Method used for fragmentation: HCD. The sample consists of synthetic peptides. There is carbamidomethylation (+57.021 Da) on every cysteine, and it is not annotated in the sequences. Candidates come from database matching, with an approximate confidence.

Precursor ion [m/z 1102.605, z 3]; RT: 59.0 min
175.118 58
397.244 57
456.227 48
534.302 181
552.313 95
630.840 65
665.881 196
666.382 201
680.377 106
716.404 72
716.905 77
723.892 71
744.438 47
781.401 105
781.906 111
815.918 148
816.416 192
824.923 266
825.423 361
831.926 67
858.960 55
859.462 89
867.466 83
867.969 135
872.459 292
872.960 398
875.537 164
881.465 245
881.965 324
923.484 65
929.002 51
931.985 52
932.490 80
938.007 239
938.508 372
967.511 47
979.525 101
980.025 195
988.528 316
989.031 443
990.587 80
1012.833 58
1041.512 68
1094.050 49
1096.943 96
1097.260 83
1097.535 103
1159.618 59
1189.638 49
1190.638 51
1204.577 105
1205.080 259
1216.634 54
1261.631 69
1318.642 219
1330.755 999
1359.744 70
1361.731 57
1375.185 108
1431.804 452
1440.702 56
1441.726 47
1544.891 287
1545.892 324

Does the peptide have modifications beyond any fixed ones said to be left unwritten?
No, none to report.

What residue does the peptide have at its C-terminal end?
R = arginine.

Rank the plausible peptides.
PVVTHPIDKAMAVSDSIITPMLNPLIYTLR [99%]

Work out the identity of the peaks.
175.118: y1+; 397.244: b4+; 456.227: internal-PMLN; 534.302: b5+; 552.313: y4+; 630.840: b12++; 665.881: y11++; 666.382: y11++ isotope; 680.377: b13++; 716.404: y12++; 716.905: y12++ isotope; 723.892: b14++; 744.438: b7+; 781.401: b15++; 781.906: b15++ isotope; 815.918: b16-H2O++; 816.416: b16-NH3++; 824.923: b16++; 825.423: b16++ isotope; 859.462: b8+; 872.459: b17-H2O++; 872.960: b17-NH3++; 875.537: y7+; 881.465: b17++; 881.965: b17++ isotope; 929.002: b18-H2O++; 938.007: b18++; 938.508: b18++ isotope; 979.525: b19-H2O++; 980.025: b19-NH3++; 988.528: b19++; 989.031: b19++ isotope; 1094.050: b21-NH3++; 1189.638: b11+; 1190.638: b11+ isotope; 1330.755: y11+; 1359.744: b13+; 1431.804: y12+; 1544.891: y13+; 1545.892: y13+ isotope